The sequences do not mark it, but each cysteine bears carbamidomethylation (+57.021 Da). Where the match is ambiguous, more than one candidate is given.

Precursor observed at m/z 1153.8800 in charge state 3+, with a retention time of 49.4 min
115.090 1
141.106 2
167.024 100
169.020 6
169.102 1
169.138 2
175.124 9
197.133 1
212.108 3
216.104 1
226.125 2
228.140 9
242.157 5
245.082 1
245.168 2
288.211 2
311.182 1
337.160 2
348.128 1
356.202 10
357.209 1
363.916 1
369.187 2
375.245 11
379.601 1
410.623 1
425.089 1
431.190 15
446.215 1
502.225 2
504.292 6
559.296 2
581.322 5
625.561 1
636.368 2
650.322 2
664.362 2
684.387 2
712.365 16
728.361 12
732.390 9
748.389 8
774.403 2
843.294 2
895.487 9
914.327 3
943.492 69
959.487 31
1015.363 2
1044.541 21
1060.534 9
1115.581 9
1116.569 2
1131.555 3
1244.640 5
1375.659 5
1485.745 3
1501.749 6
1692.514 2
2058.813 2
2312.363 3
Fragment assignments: 748.389 is b_15-H2O++ | 1375.659 is y_12+
Possible sequences:
1. RGGIQPQMPGGYALSQPVSCMEATPNPMESLR (60%)
Neutral mass: 3458.618 Da

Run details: Taxon: Homo sapiens. Which fragmentation method? HCD.